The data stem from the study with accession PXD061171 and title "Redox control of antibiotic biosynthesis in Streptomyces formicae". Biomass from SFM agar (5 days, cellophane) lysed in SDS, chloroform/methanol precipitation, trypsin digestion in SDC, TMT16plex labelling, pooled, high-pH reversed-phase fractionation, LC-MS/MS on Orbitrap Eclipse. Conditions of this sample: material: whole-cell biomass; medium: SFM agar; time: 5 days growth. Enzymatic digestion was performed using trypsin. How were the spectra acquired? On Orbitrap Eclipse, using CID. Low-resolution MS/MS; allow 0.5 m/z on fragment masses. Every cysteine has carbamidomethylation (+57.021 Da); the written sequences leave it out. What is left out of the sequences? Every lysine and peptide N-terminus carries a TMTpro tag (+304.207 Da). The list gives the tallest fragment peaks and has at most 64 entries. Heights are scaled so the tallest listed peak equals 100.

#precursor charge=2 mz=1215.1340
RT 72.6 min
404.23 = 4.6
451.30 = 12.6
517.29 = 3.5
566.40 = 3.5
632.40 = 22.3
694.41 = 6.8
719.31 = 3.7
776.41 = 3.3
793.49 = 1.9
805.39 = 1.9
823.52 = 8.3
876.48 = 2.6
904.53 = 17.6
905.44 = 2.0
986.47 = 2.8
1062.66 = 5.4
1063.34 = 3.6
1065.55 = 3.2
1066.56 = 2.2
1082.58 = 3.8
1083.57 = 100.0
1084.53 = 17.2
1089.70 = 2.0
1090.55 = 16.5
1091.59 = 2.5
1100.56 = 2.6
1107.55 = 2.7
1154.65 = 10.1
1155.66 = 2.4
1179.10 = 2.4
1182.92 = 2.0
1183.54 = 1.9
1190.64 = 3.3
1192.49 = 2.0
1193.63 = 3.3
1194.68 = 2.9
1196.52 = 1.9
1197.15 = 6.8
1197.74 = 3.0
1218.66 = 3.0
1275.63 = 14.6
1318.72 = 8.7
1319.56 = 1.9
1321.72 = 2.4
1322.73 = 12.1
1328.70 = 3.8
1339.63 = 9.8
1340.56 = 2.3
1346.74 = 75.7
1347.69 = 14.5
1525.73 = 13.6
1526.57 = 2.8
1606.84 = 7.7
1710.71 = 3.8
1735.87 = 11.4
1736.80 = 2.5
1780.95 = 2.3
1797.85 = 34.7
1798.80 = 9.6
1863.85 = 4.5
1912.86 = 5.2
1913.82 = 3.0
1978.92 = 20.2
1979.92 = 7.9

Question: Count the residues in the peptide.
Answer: Length: 16 residues.

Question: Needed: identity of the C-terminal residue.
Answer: K = lysine.

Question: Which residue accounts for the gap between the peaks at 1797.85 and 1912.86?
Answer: A difference of 115.01 is observed; it matches aspartate (D), residue mass 115.03.

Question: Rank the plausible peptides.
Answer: VLDSGQWQGAPYEQDK
Est. probability: 99%
Competing matches: n/a

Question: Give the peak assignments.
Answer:
- y6, 1083.57
- b10, 1346.74
- y13, 1797.85
- b3, 632.40
- b15, 1978.92
- b6, 904.53
- y6 M+1, 1084.53
- b7, 1090.55
- b9, 1275.63
- b10 M+1, 1347.69
- y10, 1525.73
- y1, 451.30
- y9-NH3, 1322.73
- b13, 1735.87
- y7, 1154.65
- y9, 1339.63
- y13 M+1, 1798.80
- a10, 1318.72
- y4, 823.52
- b15 M+1, 1979.92
- b12, 1606.84
- y3, 694.41
- a7, 1062.66
- y14, 1912.86
- b1, 404.23
- b14, 1863.85
- b10-H2O, 1328.70
- y12, 1710.71
- b4, 719.31
- y2, 566.40
- b2, 517.29
- y8-H2O, 1193.63
- a8, 1190.64
- b5, 776.41
- y6-H2O, 1065.55
- b8, 1218.66
- y14 M+1, 1913.82
- y5, 986.47
- y10 M+1, 1526.57
- a6, 876.48
- b7 M+1, 1091.59
- b13 M+1, 1736.80
- y7 M+1, 1155.66
- y9-H2O, 1321.72
- y9 M+1, 1340.56
- y13-NH3, 1780.95
- b6 M+1, 905.44
- y4-H2O, 805.39

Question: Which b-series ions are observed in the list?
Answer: b1, b2, b3, b4, b5, b6, b7, b8, b9, b10, b12, b13, b14 and b15.

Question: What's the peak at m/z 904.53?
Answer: At m/z 904.53: b6, corresponding to the first 6 residues (VLDSGQ), charge 1+.

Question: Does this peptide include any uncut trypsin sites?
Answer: Zero missed sites.

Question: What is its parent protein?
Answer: Lipoprotein (KY5_0159c, A0A291Q0Z9), residues 484 to 499.